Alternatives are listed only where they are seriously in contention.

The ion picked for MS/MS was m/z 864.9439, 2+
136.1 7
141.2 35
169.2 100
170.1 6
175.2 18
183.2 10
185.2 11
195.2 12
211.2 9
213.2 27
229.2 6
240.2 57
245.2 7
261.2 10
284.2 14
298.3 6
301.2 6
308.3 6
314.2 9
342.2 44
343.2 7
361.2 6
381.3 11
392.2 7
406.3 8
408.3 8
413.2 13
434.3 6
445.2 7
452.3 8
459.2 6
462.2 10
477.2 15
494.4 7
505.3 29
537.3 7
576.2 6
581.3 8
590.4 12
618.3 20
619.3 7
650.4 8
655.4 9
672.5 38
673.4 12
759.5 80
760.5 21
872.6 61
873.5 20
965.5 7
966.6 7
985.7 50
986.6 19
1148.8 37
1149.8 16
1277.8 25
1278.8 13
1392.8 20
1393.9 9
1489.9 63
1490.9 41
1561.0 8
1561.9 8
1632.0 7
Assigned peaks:
175.2  y1
361.2  y3
462.2  y4
672.5  y6
759.5  y7
872.6  y8
985.7  y9
1148.8  y10
1277.8  y11
1392.8  y12
1489.9  y13
1561.0  y14
1632.0  y15
169.2  b2
240.2  b3
452.3  b5
581.3  b6
445.2  y4-NH3
655.4  y6-NH3
434.3  b5-H2O
141.2  a2
136.1  imm(Y)
673.4  y6+i
760.5  y7+i
873.5  y8+i
986.6  y9+i
1149.8  y10+i
1278.8  y11+i
1393.9  y12+i
1490.9  y13+i
1561.9  y14+i
Matches:
* PAAPDEYLISPITGER	99%
PTMs: none
Calculated monoisotopic mass: 1727.8730 Da
Mass error: +0.1 ppm
Explained intensity: 69%
Species: Apis mellifera
Neutral mass: 1727.873 Da
Order not fixed by the main ion series: P11-I12, G14-E15

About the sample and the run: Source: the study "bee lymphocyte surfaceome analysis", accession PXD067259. The biological source of the sample is Apis mellifera. Conditions of this sample: material: hemocytes; extract: cell-surface tryptic shaving peptides. enzyme=trypsin. For these measurements the instrument was Orbitrap Exploris 240 and fragmentation was done by HCD. Expect fragment mass errors of up to 0.5 m/z.